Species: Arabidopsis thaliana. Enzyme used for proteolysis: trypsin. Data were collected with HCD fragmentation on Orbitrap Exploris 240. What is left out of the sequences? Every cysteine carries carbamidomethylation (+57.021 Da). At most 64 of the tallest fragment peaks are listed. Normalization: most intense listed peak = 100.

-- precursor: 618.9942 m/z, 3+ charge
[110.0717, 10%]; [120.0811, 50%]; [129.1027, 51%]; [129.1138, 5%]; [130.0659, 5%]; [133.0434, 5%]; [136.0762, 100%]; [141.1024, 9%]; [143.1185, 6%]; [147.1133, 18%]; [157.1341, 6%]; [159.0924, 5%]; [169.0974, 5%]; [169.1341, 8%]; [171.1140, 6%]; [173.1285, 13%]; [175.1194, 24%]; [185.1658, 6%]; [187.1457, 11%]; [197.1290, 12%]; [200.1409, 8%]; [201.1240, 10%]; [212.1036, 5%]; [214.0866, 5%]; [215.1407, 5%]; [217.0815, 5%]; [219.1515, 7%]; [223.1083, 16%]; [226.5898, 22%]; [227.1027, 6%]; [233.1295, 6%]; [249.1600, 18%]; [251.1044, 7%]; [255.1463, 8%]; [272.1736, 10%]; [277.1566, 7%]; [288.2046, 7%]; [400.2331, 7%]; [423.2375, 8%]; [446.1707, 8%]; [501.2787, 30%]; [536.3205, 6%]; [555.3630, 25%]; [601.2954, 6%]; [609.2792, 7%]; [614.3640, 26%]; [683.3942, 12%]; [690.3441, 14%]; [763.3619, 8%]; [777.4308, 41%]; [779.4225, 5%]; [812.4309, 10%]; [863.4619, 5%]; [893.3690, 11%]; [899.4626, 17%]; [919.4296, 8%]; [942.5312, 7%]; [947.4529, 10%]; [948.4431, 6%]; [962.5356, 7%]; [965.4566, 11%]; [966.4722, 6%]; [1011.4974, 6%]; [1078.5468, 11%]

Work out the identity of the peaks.
y1 (175.1194), y2 (272.1736), y3 (400.2331), y4 (501.2787), y5 (614.3640), y6 (777.4308), b7 (763.3619), b9 (965.4566), b10 (1078.5468), y2-NH3 (255.1463), b3-H2O^2 (141.1024), b9-H2O (947.4529), b9-NH3 (948.4431), internal LG-CO (143.1185), internal LG (171.1140), internal TI-CO (187.1457), internal TI-H2O (197.1290), internal TI (215.1407), internal DT (217.0815), internal IY-CO (249.1600), internal IY (277.1566), imm F (120.0811), imm R (129.1138), imm Y (136.0762)

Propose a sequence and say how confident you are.
KLGFDSDTTIYLTQPR
P(correct): 0.99

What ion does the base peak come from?
The peak at m/z 136.0762 belongs to imm Y, i.e. the immonium ion of tyrosine.

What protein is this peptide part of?
Protein MANNAN SYNTHESIS-RELATED 2 (MSR2, Q0WPA5), residues 298 to 313; it is shared, with other genes numbering 2.

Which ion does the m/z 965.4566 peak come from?
The signal at m/z 965.4566 is annotated b9: the first 9 residues (KLGFDSDTT), charge 1+.

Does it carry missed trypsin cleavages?
Yes: after K1 (1 in all).